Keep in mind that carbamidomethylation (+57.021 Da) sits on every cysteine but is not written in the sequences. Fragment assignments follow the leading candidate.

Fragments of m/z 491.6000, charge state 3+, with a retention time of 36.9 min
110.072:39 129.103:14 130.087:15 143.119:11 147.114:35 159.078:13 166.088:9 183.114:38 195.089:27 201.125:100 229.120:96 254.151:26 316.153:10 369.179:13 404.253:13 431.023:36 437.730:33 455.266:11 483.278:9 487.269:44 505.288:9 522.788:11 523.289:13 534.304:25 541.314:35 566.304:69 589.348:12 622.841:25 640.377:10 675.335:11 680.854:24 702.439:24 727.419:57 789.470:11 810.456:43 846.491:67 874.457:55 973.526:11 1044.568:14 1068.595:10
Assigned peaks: 110.072 H immonium, 129.103 y1-18, 130.087 y1-17, 147.114 y1, 159.078 internal-SA, 201.125 a2, 229.120 b2, 316.153 internal-DIS, 404.253 y4, 437.730 y8^2, 455.266 y9-64^2, 487.269 y9^2, 522.788 y10^2, 523.289 y10^2+i, 534.304 y11-64^2, 541.314 y5, 566.304 y11^2, 622.841 y12^2, 640.377 y6, 727.419 y7, 810.456 y8-64, 874.457 y8, 973.526 y9, 1044.568 y10
Shortlist:
1) IDISAVM[+15.9949]SVHSAVK - near certain
Modifications: oxidation on M7 | Formula: C63H109N17O21S | Mass error: +5.2 ppm

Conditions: Origin (species): Homo sapiens. Proteins were cut into peptides with trypsin. Peptides were fragmented with HCD.